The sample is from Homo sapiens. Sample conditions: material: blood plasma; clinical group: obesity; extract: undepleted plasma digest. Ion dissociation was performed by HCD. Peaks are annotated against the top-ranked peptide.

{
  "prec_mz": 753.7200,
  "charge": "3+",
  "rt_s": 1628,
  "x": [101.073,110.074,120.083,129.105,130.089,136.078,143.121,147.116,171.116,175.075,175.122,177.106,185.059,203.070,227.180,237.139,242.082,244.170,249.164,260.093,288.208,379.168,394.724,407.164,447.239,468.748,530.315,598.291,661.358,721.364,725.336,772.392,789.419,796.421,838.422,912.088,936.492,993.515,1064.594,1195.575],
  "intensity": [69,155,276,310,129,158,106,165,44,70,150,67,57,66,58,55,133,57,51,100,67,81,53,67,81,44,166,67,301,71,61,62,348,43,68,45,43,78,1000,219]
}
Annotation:
mz,ion
101.073,imm(Q)
120.083,imm(F)
136.078,imm(Y)
143.121,int. AV-CO
171.116,int. AV
175.075,int. DS-CO
175.122,y1
185.059,int. DS-H2O
203.070,int. DS
242.082,int. DSG-H2O
260.093,int. DSG
288.208,y2
407.164,int. DSGF
468.748,y7^2
530.315,y4
598.291,y10^2
661.358,y5
772.392,y6-NH3
789.419,y6
936.492,y7
993.515,y8
1195.575,y10
Proposed peptides:
#1 [+42.0106]-YYAVAVVKKDSGFQMNQLR (high, 90%)
Modified residues: acetylation on the N-terminus
Formula: C102H159N27O29S
Matched intensity: 51%
Bonds covered: 8 of 18
Organism: Homo sapiens
Observed mass: 2258.138 Da